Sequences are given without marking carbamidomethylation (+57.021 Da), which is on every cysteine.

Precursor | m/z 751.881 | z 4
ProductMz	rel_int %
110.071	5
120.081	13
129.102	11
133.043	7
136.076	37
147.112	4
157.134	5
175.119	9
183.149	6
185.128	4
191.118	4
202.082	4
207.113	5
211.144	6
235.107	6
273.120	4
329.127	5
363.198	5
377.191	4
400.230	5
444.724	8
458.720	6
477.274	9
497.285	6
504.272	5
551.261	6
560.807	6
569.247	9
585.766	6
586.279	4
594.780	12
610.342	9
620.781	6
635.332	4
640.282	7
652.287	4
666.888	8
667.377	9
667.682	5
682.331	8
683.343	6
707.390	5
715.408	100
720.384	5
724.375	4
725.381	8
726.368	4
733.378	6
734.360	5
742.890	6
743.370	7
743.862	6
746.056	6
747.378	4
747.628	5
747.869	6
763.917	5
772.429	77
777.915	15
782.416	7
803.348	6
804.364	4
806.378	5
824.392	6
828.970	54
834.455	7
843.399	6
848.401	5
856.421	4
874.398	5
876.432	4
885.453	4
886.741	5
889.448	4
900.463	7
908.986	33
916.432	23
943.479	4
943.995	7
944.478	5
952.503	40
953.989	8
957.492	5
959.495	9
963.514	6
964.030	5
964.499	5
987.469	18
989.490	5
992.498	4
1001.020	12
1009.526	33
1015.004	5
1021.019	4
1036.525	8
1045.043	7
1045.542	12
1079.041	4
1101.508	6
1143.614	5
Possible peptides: {"LASHCLAYANSCLNPLVYALASRHFR": "99%"}
Modifications: only the fixed ones
Chemical formula: C133H206N40O36S2
Calculated monoisotopic mass: 3003.4960 Da
Matched intensity: 67%
Bond coverage: 15 of 25
Order taken from the database: L1-A2, S3-C5, Y18-F25
Interpreted peaks: 110.07 is immonium H, 120.08 is immonium F, 133.04 is immonium C(cam), 136.08 is immonium Y, 157.13 is a2+, 175.12 is y1+, 183.15 is PL-CO internal, 185.13 is b2+, 202.08 is NS internal, 207.11 is AY-CO internal, 211.14 is PL internal, 235.11 is AY internal, 273.12 is ANS internal, 377.19 is b7++, 458.72 is b8++, 477.27 is y12+++, 551.26 is b10++, 560.81 is y9++, 569.25 is b5+, 585.77 is b11-H2O++, 594.78 is b11++, 610.34 is y10++, 635.33 is y16+++, 666.89 is y11++, 682.33 is b6+, 715.41 is y12++, 747.38 is p-H2O++++, 747.63 is p-NH3++++, 763.92 is y13-NH3++, 772.43 is y13++, 828.97 is y14++, 900.46 is y15-NH3++, 908.99 is y15++, 916.43 is b8+, 944.00 is y16-NH3++, 952.50 is y16++, 987.47 is b9+, 1001.02 is y17-NH3++, 1009.53 is y17++, 1036.53 is y18-NH3++, 1045.04 is y18++, 1045.54 is y18++ iso1, 1101.51 is b10+

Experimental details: The sample: run type: standard. Fragmentation method: HCD. The peptides are synthetic standards.